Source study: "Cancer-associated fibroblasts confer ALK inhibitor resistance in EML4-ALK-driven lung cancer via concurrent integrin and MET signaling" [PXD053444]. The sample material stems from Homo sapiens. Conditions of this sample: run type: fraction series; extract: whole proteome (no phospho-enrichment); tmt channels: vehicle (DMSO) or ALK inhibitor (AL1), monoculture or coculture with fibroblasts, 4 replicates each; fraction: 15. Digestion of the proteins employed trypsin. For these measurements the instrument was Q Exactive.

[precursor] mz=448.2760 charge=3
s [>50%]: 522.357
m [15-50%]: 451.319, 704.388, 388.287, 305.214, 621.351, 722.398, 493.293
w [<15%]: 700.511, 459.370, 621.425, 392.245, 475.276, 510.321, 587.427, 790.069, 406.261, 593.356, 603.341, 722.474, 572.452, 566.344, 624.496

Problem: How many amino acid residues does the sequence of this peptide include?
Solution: 7 residues long.

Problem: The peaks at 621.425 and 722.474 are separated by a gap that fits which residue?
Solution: It works out to 101.049, which fits threonine (T) (residue mass 101.048).

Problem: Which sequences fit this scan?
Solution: [+304.2071]-STQTVAK[+304.2071] (very high)

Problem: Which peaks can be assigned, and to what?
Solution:
305.214: intact tag
392.245: b1
451.319: y1
493.293: b2
522.357: y2
593.356: a3
603.341: b3-H2O
621.351: b3
621.425: y3
704.388: b4-H2O
722.398: b4
722.474: y4

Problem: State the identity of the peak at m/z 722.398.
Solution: Peak at m/z 722.398, assigned b4: the first 4 residues (STQT), charge 1+.

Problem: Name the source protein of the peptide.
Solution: Microtubule-associated protein 4 (MAP4, P27816), residues 803 to 809.